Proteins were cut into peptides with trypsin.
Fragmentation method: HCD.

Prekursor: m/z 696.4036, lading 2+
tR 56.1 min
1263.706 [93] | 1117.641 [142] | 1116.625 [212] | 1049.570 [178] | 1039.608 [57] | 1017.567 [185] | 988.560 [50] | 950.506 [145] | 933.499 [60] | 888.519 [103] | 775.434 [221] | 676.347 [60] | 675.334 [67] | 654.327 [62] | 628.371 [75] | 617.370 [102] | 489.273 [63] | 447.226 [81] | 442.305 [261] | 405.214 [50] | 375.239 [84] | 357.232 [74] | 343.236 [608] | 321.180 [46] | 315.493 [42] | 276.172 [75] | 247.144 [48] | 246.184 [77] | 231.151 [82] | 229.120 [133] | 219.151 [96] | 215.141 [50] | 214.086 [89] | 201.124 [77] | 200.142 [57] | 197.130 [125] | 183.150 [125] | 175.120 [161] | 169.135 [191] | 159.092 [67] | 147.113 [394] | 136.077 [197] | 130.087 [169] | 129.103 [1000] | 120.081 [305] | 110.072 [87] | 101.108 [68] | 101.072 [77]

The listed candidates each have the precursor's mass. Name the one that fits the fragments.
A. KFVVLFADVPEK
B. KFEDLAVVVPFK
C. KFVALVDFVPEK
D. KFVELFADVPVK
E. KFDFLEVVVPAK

Candidate D: KFVELFADVPVK.

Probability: 99%
Marked peaks: 101.108 -> a1; 120.081 -> Imm-F; 129.103 -> y1-H2O; 130.087 -> y1-NH3; 147.113 -> y1; 169.135 -> int VP-CO; 197.130 -> int VP; 201.124 -> int VE-CO; 219.151 -> int FV-CO; 229.120 -> int VE; 246.184 -> y2; 247.144 -> int FV; 276.172 -> b2; 343.236 -> y3; 357.232 -> b3-H2O; 375.239 -> b3; 442.305 -> y4; 447.226 -> int LFAD; 489.273 -> int FVEL; 617.370 -> b5; 628.371 -> y6; 775.434 -> y7; 888.519 -> y8; 950.506 -> b8; 1017.567 -> y9; 1049.570 -> b9; 1116.625 -> y10; 1263.706 -> y11